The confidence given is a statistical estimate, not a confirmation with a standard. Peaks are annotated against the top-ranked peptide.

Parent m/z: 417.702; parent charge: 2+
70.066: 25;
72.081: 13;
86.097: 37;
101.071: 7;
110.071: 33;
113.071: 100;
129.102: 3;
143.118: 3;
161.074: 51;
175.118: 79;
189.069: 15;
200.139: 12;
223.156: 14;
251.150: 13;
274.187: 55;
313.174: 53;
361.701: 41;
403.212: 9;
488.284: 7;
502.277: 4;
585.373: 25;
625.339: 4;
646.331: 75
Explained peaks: [(175.12, "y1 +R"), (403.21, "y3 +MP"), (502.28, "y4 +V"), (646.33, "y6 +GS"), (189.07, "b2 +GM"), (161.07, "a2"), (70.07, "Imm-P"), (72.08, "Imm-V")]
Rank 1: GMGSVMPR (prob. 0.95)
Modified residues: none
Elemental formula: C33H59N11O10S2
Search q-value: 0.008
Source protein: OmpA family protein (PP_1128, Q88NS6)
Location: 225-232
Protein's organism: Pseudomonas putida
Residues whose order the peaks leave open: G1-M2, G3-S4, M6-P7

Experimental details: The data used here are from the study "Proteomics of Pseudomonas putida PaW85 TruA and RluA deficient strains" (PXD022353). The biological source of the sample is Pseudomonas putida KT2440. Experimental condition: strain: PaW85 (KT2440 isogenic); material: whole cells; genotype: rluA deletion; medium: M9 glucose + casamino acids; time: mid-log phase. The proteins underwent trypsin digestion. Tandem mass spectra were obtained on LTQ Orbitrap XL.